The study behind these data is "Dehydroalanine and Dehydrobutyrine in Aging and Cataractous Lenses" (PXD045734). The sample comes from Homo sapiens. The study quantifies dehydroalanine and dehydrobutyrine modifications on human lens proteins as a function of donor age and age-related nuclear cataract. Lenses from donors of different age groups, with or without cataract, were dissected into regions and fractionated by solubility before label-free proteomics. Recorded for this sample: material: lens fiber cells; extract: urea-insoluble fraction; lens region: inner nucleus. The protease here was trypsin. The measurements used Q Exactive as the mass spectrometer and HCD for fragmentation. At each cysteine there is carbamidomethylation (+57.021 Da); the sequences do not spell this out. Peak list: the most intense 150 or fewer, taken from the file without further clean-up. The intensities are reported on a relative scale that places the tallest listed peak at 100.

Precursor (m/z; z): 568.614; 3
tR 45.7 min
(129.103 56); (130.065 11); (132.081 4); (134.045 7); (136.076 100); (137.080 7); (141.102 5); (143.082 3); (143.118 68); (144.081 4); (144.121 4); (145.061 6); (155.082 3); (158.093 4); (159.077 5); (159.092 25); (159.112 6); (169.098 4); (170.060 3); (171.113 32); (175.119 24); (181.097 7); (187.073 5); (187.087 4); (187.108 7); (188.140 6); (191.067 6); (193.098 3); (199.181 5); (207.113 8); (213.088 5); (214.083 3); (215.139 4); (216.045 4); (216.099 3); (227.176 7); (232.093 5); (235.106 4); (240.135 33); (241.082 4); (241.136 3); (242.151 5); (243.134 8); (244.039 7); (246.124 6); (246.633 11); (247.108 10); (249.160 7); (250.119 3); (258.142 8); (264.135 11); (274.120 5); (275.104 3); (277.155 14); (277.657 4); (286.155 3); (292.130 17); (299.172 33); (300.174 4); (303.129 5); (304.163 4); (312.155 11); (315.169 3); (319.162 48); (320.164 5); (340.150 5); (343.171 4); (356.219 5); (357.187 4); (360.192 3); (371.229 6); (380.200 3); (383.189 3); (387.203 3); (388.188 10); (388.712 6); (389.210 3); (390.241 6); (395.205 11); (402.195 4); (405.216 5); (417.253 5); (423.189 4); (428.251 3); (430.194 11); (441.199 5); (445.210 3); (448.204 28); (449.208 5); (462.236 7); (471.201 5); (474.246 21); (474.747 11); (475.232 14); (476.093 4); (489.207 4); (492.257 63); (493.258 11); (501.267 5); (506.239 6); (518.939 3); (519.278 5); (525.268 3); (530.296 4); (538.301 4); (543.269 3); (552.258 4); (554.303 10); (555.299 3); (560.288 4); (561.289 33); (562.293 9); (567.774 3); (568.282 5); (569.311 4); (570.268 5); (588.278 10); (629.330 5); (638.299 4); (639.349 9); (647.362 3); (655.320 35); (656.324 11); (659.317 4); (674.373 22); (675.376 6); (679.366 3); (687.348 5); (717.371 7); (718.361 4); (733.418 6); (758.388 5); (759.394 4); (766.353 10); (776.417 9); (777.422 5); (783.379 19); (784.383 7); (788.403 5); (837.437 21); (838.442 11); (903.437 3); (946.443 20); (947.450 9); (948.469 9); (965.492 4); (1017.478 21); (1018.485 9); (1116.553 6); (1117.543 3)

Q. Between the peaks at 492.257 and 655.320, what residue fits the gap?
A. gap=163.063; residue=tyrosine (Y); residue mass=163.063

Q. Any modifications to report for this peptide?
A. No modifications to list.

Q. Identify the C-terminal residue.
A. That is arginine (R).

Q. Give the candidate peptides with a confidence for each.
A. VSSGAWVAYQYPGYR (prob. 99%)

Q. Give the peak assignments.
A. 136.076 is imm. Y | 137.080 is imm. Y M+1 | 158.093 is y1-NH3 | 159.092 is imm. W | 159.112 is a2 | 169.098 is b2-H2O | 175.119 is y1 | 187.108 is b2 | 214.083 is internal-SSG-H2O | 216.099 is internal-SGA | 232.093 is internal-SSG | 246.633 is y4²⁺ | 303.129 is internal-SSGA | 395.205 is y3 | 402.195 is b5 | 462.236 is internal-VAYQ | 474.246 is y4-H2O | 475.232 is y4-NH3 | 492.257 is y4 | 493.258 is y4 M+1 | 570.268 is b6-H2O | 588.278 is b6 | 638.299 is y5-NH3 | 655.320 is y5 | 656.324 is y5 M+1 | 687.348 is b7 | 758.388 is b8 | 759.394 is b8 M+1 | 766.353 is y6-NH3 | 783.379 is y6 | 784.383 is y6 M+1 | 903.437 is b9-H2O | 946.443 is y7 | 947.450 is y7 M+1 | 1017.478 is y8 | 1018.485 is y8 M+1 | 1116.553 is y9

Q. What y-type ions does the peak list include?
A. y1, y3, y4, y5, y6, y7, y8 and y9.